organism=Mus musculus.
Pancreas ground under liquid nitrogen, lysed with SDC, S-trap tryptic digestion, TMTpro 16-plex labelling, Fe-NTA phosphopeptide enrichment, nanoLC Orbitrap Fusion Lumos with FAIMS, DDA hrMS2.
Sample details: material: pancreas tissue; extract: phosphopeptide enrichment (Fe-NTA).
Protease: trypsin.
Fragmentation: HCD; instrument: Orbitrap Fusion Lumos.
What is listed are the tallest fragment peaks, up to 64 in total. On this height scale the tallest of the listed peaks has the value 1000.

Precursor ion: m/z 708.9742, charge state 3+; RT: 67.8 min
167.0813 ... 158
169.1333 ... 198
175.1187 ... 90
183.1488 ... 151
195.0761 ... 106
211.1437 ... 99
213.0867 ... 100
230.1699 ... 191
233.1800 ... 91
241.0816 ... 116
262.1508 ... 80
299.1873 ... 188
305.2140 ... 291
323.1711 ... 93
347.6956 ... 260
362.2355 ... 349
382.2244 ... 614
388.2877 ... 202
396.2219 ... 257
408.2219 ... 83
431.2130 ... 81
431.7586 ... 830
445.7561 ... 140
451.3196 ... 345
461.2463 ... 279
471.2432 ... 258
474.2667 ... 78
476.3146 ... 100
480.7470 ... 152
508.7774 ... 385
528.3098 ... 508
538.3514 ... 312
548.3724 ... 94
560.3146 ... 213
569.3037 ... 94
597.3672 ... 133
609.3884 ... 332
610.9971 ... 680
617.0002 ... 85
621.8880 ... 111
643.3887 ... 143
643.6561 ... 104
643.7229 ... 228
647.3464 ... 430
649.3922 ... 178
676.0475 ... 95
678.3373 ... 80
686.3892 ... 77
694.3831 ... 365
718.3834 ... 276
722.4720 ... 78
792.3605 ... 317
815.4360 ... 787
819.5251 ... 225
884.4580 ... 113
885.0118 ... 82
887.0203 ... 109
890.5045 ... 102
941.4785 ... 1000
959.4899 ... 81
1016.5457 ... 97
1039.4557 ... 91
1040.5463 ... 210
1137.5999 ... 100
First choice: (+304.21)-GPS(+79.97)PS(+79.97)PVGS(+79.97)PASVAQSR (confident, 98%)
PTMs: a TMTpro tag on the N-terminus, phosphorylation on S3, phosphorylation on S5 and phosphorylation on S9; Explained intensity: 39%; Cleavages seen: 9 of 16; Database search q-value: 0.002; Protein: AT-rich interactive domain-containing protein 1A (Arid1a, A2BH40); Measured neutral mass: 2123.901 Da; Order not shown by the fragments: P2-V7, G8-S9, A14-Q15
What each peak is: 175.1187 y1+, 262.1508 y2+, 305.2140 intact tag, 362.2355 b1+, 408.2219 y8++, 461.2463 y4+, 471.2432 y10-H3PO4++, 528.3098 b3-H3PO4+, 560.3146 y5+, 569.3037 y12-H3PO4++, 647.3464 y6+, 718.3834 y7+, 792.3605 b5-H3PO4+, 815.4360 y8+, 884.4580 y9-H3PO4+, 941.4785 y10-H3PO4+, 1039.4557 y10+, 1040.5463 y11-H3PO4+, 1137.5999 y12-H3PO4+